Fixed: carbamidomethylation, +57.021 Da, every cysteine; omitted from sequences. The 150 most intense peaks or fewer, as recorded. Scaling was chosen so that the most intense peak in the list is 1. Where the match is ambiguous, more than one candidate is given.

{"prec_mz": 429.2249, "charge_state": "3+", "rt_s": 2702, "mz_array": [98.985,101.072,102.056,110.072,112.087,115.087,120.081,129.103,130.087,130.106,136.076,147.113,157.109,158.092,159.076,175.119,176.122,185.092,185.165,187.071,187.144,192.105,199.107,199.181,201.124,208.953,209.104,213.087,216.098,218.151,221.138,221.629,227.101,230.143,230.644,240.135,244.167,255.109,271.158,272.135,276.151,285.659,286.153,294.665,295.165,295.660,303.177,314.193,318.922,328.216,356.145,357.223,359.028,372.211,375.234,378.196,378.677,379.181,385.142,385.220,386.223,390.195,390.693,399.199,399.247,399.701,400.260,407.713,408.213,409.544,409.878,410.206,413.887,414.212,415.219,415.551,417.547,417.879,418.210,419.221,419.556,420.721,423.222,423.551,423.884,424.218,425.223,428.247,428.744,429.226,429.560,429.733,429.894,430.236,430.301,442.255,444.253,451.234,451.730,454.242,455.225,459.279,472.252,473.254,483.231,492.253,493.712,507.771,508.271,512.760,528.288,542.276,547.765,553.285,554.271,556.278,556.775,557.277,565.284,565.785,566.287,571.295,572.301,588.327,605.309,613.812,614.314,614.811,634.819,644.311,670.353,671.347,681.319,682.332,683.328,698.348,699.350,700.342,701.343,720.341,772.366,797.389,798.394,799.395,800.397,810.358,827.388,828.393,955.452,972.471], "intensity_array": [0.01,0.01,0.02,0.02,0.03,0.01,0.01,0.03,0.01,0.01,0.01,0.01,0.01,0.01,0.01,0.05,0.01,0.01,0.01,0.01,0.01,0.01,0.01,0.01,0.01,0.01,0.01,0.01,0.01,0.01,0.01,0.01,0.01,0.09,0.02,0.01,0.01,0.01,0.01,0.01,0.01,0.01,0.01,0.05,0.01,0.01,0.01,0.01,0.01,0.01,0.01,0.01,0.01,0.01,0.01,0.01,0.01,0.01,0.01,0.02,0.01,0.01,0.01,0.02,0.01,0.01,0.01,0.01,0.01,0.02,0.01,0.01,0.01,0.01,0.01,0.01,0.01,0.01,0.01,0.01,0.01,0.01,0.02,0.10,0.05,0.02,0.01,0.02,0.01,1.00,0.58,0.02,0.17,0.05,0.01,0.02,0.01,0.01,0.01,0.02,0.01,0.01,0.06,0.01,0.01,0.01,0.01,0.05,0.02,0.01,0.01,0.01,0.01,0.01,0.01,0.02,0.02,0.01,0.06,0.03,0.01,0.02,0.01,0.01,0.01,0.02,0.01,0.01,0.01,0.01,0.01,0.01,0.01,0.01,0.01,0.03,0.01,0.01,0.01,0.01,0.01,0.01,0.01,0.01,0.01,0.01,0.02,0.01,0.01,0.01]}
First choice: RDLSPEEQRR (0.99)
PTMs: none | Share of listed intensity explained: 85% | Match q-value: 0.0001 | Protein: Deadenylation-dependent mRNA-decapping factor PAT1 (PAT1, P25644) | Protein positions: 252-261 | Organism: Saccharomyces cerevisiae | Residues whose order the peaks leave open: P5-E6
Peak annotations:
| m/z | ion |
|---|---|
| 101.072 | imm(Q) |
| 102.056 | imm(E) |
| 112.087 | imm(R-NH3) |
| 157.109 | y1-H2O |
| 158.092 | y1-NH3 |
| 175.119 | y1 |
| 176.122 | y1 isotope |
| 185.092 | internal SP |
| 199.107 | internal PE-CO |
| 201.124 | internal LS |
| 221.629 | y3-NH3++ |
| 227.101 | internal PE |
| 230.143 | y3++ |
| 230.644 | y3++ isotope |
| 255.109 | b2-NH3 |
| 272.135 | b2 |
| 276.151 | b5-H2O++ |
| 285.659 | y4-H2O++ |
| 286.153 | y4-NH3++ |
| 294.665 | y4++ |
| 295.165 | y4++ isotope |
| 314.193 | y2-NH3 |
| 356.145 | internal PEE |
| 357.223 | a3 |
| 385.220 | b3 |
| 386.223 | b3 isotope |
| 399.199 | y6-NH3++ |
| 399.701 | y6-NH3++ isotope |
| 407.713 | y6++ |
| 408.213 | y6++ isotope |
| 414.212 | internal EQR |
| 423.222 | parent-H2O+++ |
| 423.551 | parent-NH3+++ |
| 423.884 | parent-NH3+++ isotope |
| 424.218 | parent-NH3+++ 2nd isotope |
| 429.226 | parent+++ |
| 429.560 | parent+++ isotope |
| 429.894 | parent+++ 2nd isotope |
| 442.255 | y3-NH3 |
| 454.242 | b4-H2O |
| 455.225 | b4-NH3 |
| 459.279 | y3 |
| 472.252 | b4 |
| 473.254 | b4 isotope |
| 507.771 | y8++ |
| 508.271 | y8++ isotope |
| 547.765 | b9-NH3++ |
| 556.278 | b9++ |
| 556.775 | b9++ isotope |
| 557.277 | b9++ 2nd isotope |
| 565.284 | y9++ |
| 565.785 | y9++ isotope |
| 566.287 | y9++ 2nd isotope |
| 571.295 | y4-NH3 |
| 572.301 | y4-NH3 isotope |
| 588.327 | y4 |
| 670.353 | a6 |
| 681.319 | b6-NH3 |
| 698.348 | b6 |
| 699.350 | b6 isotope |
| 700.342 | y5-NH3 |
| 701.343 | y5-NH3 isotope |
| 797.389 | y6-NH3 |
| 798.394 | y6-NH3 isotope |
| 799.395 | a7 |
| 800.397 | a7 isotope |
| 810.358 | b7-NH3 |
| 827.388 | b7 |
| 828.393 | b7 isotope |
| 955.452 | b8 |

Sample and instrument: Species: Saccharomyces cerevisiae. The study asks how nucleocytoplasmic shuttling of the yeast mRNA decay factor Xrn1, imported by the karyopherin Kap120 through two nuclear localization sequences, controls mRNA synthesis and decay. Proteomics runs profile the interactome of FLAG-tagged Xrn1 purified from yeast. Sample conditions: treatment: anti-FLAG pull-down (bait Xrn1-FLAG); extract: SDS-PAGE in-gel tryptic digest. The proteins had been digested by trypsin. Instrument used: Q Exactive. Fragmentation used: HCD.